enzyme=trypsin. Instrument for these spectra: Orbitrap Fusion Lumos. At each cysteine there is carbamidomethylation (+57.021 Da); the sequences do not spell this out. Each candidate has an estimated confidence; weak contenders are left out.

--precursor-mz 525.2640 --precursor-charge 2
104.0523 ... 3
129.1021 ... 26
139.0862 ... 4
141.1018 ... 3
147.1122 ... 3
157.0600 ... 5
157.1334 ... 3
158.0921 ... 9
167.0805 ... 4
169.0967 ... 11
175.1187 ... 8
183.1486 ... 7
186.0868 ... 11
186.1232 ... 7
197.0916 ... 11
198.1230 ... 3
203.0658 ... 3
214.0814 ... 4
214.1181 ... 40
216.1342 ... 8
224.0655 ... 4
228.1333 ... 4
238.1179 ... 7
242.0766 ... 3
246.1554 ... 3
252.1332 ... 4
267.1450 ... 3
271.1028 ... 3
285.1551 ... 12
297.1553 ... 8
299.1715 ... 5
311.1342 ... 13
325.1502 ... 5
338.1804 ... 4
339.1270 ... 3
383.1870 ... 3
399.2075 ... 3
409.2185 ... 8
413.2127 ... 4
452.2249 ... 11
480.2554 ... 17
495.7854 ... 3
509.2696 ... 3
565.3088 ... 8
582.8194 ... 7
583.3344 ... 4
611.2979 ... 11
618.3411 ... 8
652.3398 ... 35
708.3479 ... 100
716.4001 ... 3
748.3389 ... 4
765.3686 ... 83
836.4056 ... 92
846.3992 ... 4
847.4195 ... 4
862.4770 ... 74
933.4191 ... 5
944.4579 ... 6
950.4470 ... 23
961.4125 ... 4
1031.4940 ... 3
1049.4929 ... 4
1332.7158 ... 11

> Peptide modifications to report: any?
No.

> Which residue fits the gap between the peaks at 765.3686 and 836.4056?
The spacing of 71.0370 matches alanine (A), whose residue mass is 71.0371.

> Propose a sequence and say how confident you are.
VNAGPMAYAR, 99%

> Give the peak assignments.
- 175.1187: y1
- 246.1554: y2
- 409.2185: y3
- 480.2554: y4
- 611.2979: y5
- 708.3479: y6
- 765.3686: y7
- 383.1870: y7²⁺
- 836.4056: y8
- 950.4470: y9
- 214.1181: b2
- 285.1551: b3
- 158.0921: y1-NH3
- 748.3389: y7-NH3
- 933.4191: y9-NH3
- 197.0916: b2-NH3
- 267.1450: b3-H2O
- 325.1502: b4-NH3
- 186.1232: a2
- 186.0868: int. NA
- 104.0523: imm M